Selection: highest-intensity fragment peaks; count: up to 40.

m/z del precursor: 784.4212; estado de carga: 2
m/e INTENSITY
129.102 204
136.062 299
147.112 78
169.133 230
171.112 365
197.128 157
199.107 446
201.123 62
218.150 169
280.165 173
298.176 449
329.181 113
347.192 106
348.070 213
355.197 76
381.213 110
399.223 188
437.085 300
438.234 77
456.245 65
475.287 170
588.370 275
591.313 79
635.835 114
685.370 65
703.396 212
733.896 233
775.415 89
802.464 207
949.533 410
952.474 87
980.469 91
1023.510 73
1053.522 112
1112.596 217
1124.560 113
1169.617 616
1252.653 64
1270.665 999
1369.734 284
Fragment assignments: 147.11 [y1 +K], 218.15 [y2 +A], 347.19 [y3 +E], 475.29 [y4 +K], 588.37 [y5 +L], 703.40 [y6 +D], 802.46 [y7 +V], 949.53 [y8 +F], 1112.60 [y9 +Y], 1169.62 [y10 +G], 1270.67 [y11 +T], 635.84 [y11++], 1369.73 [y12 +V], 685.37 [y12++], 733.90 [y13++ +P], 199.11 [b2 +TP], 298.18 [b3 +V], 399.22 [b4 +T], 456.25 [b5 +G], 980.47 [b9], 129.10 [y1-H2O], 201.12 [y2-NH3], 329.18 [y3-H2O], 1252.65 [y11-H2O], 280.17 [b3-H2O], 381.21 [b4-H2O], 438.23 [b5-H2O], 171.11 [a2], 952.47 [a9], 775.42 [prec-H2O++], 169.13 [int(PV-CO)], 197.13 [int(PV)], 355.20 [int(PVTG)]
Likeliest peptide: TPVTGYFVDLKEAK [confident]
Modifications: none | Monoisotopic mass: 1566.8294 Da | Precursor mass error: -1.0 ppm | Share of listed intensity explained: 86% | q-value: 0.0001 | Protein: Myomesin-1 (MYOM1, P52179) | Protein's organism: Homo sapiens | Precursor neutral mass: 1566.828 Da

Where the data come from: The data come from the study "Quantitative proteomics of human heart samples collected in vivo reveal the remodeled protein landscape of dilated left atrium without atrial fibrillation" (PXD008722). This sample is of Homo sapiens origin. Sample details: material: right atrium biopsy; clinical group: mitral valve regurgitation; fraction: 9. Proteolytic enzyme: trypsin. How were the spectra acquired? On Q Exactive, using HCD.